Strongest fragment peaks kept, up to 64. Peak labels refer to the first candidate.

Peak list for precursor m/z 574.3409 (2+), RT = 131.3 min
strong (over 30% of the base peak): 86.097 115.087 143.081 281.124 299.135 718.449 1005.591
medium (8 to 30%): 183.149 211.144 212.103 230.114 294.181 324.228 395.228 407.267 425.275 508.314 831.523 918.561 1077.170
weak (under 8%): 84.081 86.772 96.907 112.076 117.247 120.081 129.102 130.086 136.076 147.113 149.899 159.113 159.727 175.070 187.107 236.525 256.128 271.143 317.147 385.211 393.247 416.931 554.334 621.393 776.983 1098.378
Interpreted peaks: 84.081: imm. K-NH3; 86.097: imm. L/I; 115.087: a1+; 120.081: imm. F; 129.102: y1-H2O+; 130.086: y1-NH3+; 143.081: b1+; 147.113: y1+; 175.070: int(SS); 183.149: int(LP-CO); 211.144: int(LP); 212.103: b2-H2O+; 230.114: b2+; 294.181: y2+; 299.135: b3-H2O+; 317.147: b3+; 324.228: int(LPI); 395.228: y3+; 407.267: y7-H2O++; 425.275: int(PIIT); 508.314: y4+; 621.393: y5+; 718.449: y6+; 831.523: y7+; 918.561: y8+; 1005.591: y9+
Peptide call: [Carbamyl]-VSSLPIITFK (confidence 90%)
Modified residues: carbamylation on the N-terminus | Elemental formula: C54H90N12O15 | Theoretical neutral mass: 1146.6649 Da | Backbone bonds with an ion: 9 of 9 | Organism: Rattus norvegicus | Neutral mass: 1146.667 Da | Order not shown by the fragments: none

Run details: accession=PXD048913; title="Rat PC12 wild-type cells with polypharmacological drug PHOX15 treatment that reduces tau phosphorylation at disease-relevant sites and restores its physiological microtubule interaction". Taxonomy: Rattus norvegicus. The digest was prepared with trypsin. The instrument used was Q Exactive.